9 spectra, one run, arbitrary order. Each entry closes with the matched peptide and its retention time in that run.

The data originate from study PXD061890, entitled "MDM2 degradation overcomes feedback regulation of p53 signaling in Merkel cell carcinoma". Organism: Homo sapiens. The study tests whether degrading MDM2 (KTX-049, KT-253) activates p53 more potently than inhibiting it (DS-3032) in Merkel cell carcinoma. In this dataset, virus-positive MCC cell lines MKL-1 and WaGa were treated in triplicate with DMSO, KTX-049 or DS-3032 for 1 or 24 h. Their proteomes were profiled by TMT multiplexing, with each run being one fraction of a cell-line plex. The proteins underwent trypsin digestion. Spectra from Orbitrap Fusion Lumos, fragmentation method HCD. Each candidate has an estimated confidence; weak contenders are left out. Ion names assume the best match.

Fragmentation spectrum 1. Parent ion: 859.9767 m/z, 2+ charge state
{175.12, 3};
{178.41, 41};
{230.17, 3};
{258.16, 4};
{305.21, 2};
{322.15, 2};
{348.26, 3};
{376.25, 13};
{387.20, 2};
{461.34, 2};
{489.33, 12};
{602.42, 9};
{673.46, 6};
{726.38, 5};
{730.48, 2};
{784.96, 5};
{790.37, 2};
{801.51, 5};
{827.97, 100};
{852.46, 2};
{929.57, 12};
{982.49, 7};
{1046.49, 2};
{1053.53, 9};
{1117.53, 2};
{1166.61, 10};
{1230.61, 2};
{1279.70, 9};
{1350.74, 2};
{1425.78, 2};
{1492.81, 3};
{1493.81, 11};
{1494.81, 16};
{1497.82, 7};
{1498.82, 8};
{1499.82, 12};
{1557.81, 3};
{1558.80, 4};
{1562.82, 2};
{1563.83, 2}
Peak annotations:
175.12 → y(1) +R
322.15 → y(2) +M(+15.99)
790.37 → y(6)
1046.49 → y(9) +GAQ
1117.53 → y(10) +A
1230.61 → y(11) +L
376.25 → b(1) +(+304.21)-A
489.33 → b(2) +I
602.42 → b(3) +L
673.46 → b(4) +A
730.48 → b(5) +G
801.51 → b(6) +A
929.57 → b(7) +Q
258.16 → y(2)-CH4SO
387.20 → y(3)-CH4SO
726.38 → y(6)-CH4SO
982.49 → y(9)-CH4SO
1053.53 → y(10)-CH4SO
1166.61 → y(11)-CH4SO
1279.70 → y(12)-CH4SO
348.26 → a(1)
461.34 → a(2)
827.97 → precursor-CH4SO++
305.21 → cleaved tag
What it could be:
#1 (+304.21)-AILAGAQPIEEM(+15.99)R 99%
tR = 29.7 min

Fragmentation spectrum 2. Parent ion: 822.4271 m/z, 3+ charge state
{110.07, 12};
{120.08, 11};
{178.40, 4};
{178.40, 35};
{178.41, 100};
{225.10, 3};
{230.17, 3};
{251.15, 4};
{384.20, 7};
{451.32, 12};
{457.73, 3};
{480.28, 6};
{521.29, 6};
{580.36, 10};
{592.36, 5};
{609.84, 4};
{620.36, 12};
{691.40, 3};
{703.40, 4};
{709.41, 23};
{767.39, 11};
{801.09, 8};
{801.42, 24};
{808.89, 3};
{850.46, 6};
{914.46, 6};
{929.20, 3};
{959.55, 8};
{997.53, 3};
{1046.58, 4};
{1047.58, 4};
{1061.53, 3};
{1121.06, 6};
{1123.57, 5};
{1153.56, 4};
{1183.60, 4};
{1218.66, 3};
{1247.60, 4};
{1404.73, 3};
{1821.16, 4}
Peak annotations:
451.32 → y(1) +K(+304.21)
580.36 → y(2) +E
709.41 → y(3) +E
959.55 → y(5) +HL
480.28 → y(5)++
1046.58 → y(6) +S
1218.66 → y(8) +AT
609.84 → y(8)++
1404.73 → y(10) +AD
521.29 → b(2) +(+304.21)-SE
620.36 → b(3) +V
767.39 → b(4) +M(+15.99)
914.46 → b(5) +F
1061.53 → b(6) +F
1247.60 → b(8) +AD
691.40 → y(3)-H2O
703.40 → b(4)-CH4SO
850.46 → b(5)-CH4SO
997.53 → b(6)-CH4SO
1183.60 → b(8)-CH4SO
592.36 → a(3)
801.09 → precursor-CH4SO+++
110.07 → Imm-H
120.08 → Imm-F
1047.58 → y(6) isotope
What it could be:
#1 (+304.21)-SEVM(+15.99)FFADATSHLEEK(+304.21) 90%
tR = 57.2 min

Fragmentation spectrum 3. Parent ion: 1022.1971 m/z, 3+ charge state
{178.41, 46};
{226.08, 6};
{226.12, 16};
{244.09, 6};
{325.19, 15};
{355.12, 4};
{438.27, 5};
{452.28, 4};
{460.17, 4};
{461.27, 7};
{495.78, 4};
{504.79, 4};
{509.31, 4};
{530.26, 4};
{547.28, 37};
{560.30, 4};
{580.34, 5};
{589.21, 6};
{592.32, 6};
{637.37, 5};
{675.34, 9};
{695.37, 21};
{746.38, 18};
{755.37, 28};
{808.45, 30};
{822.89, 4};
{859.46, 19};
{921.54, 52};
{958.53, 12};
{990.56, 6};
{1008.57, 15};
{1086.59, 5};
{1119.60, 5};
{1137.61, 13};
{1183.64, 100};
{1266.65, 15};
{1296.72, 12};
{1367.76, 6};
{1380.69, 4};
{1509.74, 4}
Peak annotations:
547.28 → y(5)
675.34 → y(6) +Q
746.38 → y(7) +A
859.46 → y(8) +L
958.53 → y(9) +V
1086.59 → y(10) +Q
1183.64 → y(11) +P
592.32 → y(11)++
1296.72 → y(12) +L
1367.76 → y(13) +A
452.28 → b(1) +(+304.21)-F
580.34 → b(2) +Q
695.37 → b(3) +D
808.45 → b(4) +L
921.54 → b(5) +L
1008.57 → b(6) +S
1137.61 → b(7) +E
1266.65 → b(8) +E
1380.69 → b(9) +N
1509.74 → b(10) +E
530.26 → y(5)-NH3
990.56 → b(6)-H2O
1119.60 → b(7)-H2O
226.12 → internal PQ
244.09 → internal QD
325.19 → internal PQV
438.27 → internal LPQV
460.17 → internal SEEN
509.31 → internal PQVLA
637.37 → internal PQVLAQ
What it could be:
#1 (+304.21)-FQDLLSEENESTALPQVLAQPSTSR 99%
tR = 79.1 min

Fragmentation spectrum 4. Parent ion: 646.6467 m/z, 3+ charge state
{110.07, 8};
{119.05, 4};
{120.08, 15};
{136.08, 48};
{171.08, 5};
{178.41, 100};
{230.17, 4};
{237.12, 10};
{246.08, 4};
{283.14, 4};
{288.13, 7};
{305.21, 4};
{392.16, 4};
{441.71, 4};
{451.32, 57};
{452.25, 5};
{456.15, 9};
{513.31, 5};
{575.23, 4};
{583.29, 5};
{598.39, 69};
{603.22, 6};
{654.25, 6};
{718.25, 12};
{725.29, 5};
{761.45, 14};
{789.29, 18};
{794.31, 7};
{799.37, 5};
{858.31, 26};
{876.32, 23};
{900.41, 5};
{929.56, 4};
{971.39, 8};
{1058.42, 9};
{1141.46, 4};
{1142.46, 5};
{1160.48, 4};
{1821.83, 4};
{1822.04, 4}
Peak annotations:
451.32 → y(1) +K(+304.21)
598.39 → y(2) +F
761.45 → y(3) +Y
456.15 → b(3) +(+42.01)-M(+15.99)EH
603.22 → b(4) +F
718.25 → b(5) +D
789.29 → b(6) +A
876.32 → b(7) +S
392.16 → b(3)-CH4SO
654.25 → b(5)-CH4SO
725.29 → b(6)-CH4SO
858.31 → b(7)-H2O
971.39 → b(8)-H2O
1058.42 → b(9)-H2O
575.23 → a(4)
110.07 → Imm-H
120.08 → Imm-F
136.08 → Imm-Y
305.21 → cleaved tag
What it could be:
#1 (+42.01)-M(+15.99)EHFDASLSTYFK(+304.21) 99%
tR = 49.8 min

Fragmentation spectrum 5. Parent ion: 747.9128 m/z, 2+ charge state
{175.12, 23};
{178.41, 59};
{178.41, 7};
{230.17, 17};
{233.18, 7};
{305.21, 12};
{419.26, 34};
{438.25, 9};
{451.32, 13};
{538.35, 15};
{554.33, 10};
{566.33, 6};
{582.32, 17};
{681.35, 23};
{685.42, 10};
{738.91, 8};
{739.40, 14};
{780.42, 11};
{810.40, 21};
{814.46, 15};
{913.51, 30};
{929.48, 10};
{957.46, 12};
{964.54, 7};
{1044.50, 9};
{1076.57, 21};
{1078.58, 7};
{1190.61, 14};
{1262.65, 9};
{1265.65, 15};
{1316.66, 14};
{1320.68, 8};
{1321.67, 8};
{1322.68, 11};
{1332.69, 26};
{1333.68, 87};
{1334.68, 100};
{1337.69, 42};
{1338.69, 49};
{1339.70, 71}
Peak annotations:
451.32 → y(1) +K(+304.21)
538.35 → y(2) +S
685.42 → y(3) +F
814.46 → y(4) +E
1076.57 → y(6) +FD
419.26 → b(1) +(+304.21)-N
566.33 → b(2) +F
681.35 → b(3) +D
810.40 → b(4) +E
957.46 → b(5) +F
1044.50 → b(6) +S
738.91 → precursor-H2O++
739.40 → precursor-NH3++
305.21 → cleaved tag
What it could be:
#1 (+304.21)-NFDEFSK(+304.21) 90%
Looks chimeric with: (+304.21)-NYPTLANIER/2 at m/z 747.92, with y(1) 175.12, b(2) 582.32, b(4) 780.42, y(8) 913.51, b(6) 964.54, b(7) 1078.58
tR = 27.2 min

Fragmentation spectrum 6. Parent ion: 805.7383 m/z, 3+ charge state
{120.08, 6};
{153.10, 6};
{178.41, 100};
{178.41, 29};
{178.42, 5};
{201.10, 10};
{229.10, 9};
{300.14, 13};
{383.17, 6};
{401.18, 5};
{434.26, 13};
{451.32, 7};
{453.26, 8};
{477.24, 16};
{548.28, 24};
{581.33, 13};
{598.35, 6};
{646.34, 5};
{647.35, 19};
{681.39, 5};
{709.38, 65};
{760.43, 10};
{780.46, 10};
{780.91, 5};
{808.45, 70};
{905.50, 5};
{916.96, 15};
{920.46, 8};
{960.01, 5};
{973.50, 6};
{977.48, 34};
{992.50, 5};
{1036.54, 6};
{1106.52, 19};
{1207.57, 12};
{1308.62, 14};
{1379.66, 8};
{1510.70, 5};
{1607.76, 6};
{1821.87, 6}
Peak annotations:
477.24 → y(4)
548.28 → y(5) +A
647.35 → y(6) +V
760.43 → y(7) +L
920.46 → y(8) +C(+57.02)
977.48 → y(9) +G
1106.52 → y(10) +E
1207.57 → y(11) +T
1308.62 → y(12) +T
1379.66 → y(13) +A
1510.70 → y(14) +M
1607.76 → y(15) +P
434.26 → b(1) +(+304.21)-E
581.33 → b(2) +F
709.38 → b(3) +Q
808.45 → b(4) +V
905.50 → b(5) +P
1036.54 → b(6) +M
681.39 → a(3)
780.46 → a(4)
201.10 → internal PM-CO
229.10 → internal PM
300.14 → internal PMA
401.18 → internal PMAT
120.08 → Imm-F
What it could be:
#1 (+304.21)-EFQVPMATTEGC(+57.02)LVASTNR 99%
tR = 51.7 min

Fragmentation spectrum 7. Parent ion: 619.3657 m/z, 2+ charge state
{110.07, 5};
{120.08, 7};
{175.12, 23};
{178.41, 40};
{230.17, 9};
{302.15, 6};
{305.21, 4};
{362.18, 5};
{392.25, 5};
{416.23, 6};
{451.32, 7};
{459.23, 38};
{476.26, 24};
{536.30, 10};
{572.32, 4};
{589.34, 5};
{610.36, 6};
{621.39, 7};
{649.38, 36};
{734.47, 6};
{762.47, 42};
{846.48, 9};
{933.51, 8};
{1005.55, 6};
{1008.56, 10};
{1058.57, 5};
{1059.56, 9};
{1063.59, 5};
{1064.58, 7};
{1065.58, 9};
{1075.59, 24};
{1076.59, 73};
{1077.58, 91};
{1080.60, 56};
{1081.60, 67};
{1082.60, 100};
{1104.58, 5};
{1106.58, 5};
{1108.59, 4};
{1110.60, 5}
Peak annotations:
175.12 → y(1) +R
476.26 → y(4) +PGF
589.34 → y(5) +L
846.48 → y(8) +GSL
392.25 → b(1) +(+304.21)-S
536.30 → b(3) +GS
649.38 → b(4) +L
762.47 → b(5) +L
362.18 → y(3)-NH3
459.23 → y(4)-NH3
572.32 → y(5)-NH3
621.39 → a(4)
734.47 → a(5)
610.36 → precursor-H2O++
302.15 → internal PGF
120.08 → Imm-F
305.21 → cleaved tag
What it could be:
#1 (+304.21)-SGSLLPGFR 99%
tR = 38.6 min

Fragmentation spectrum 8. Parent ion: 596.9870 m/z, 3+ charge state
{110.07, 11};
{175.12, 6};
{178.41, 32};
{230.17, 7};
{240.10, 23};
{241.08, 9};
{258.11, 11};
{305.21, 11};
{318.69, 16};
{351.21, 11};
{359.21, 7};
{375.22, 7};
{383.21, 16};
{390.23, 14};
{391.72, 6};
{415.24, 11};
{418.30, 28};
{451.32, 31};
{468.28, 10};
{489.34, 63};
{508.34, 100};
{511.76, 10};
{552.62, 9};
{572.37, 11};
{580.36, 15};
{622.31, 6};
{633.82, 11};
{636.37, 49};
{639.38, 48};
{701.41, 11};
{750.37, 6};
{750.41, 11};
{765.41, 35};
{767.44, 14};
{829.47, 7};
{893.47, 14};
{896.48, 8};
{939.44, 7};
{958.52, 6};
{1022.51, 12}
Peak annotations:
451.32 → y(1) +K(+304.21)
508.34 → y(2) +G
639.38 → y(3) +M
767.44 → y(4) +Q
896.48 → y(5) +E
418.30 → b(1) +(+304.21)-L
489.34 → b(2) +A
636.37 → b(3) +M(+15.99)
765.41 → b(4) +E
893.47 → b(5) +Q
1022.51 → b(6) +E
750.41 → y(4)-NH3
572.37 → b(3)-CH4SO
701.41 → b(4)-CH4SO
829.47 → b(5)-CH4SO
958.52 → b(6)-CH4SO
240.10 → internal EQ-H2O
258.11 → internal EQ
305.21 → cleaved tag
What it could be:
#1 (+304.21)-LAM(+15.99)EQEQMGK(+304.21) 99%
tR = 14.5 min

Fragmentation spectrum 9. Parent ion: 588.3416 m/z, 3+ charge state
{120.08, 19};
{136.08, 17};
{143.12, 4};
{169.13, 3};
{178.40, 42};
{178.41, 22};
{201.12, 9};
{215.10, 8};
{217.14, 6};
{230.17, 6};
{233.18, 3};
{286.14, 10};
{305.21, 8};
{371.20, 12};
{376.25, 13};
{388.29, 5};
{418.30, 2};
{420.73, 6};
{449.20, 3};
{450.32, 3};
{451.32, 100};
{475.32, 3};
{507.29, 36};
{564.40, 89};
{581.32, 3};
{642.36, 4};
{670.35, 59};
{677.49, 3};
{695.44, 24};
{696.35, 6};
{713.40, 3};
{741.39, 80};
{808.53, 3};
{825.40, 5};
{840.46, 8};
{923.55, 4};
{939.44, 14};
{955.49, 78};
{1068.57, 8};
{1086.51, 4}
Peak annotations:
451.32 → y(1) +K(+304.21)
564.40 → y(2) +L
695.44 → y(3) +M
808.53 → y(4) +L
923.55 → y(5) +D
376.25 → b(1) +(+304.21)-A
507.29 → b(2) +M
670.35 → b(3) +Y
741.39 → b(4) +A
840.46 → b(5) +V
955.49 → b(6) +D
1068.57 → b(7) +L
642.36 → a(3)
713.40 → a(4)
215.10 → internal VD
286.14 → internal AVD
449.20 → internal YAVD
136.08 → Imm-Y
305.21 → cleaved tag
What it could be:
#1 (+304.21)-AMYAVDLMLK(+304.21) 99%
tR = 78.6 min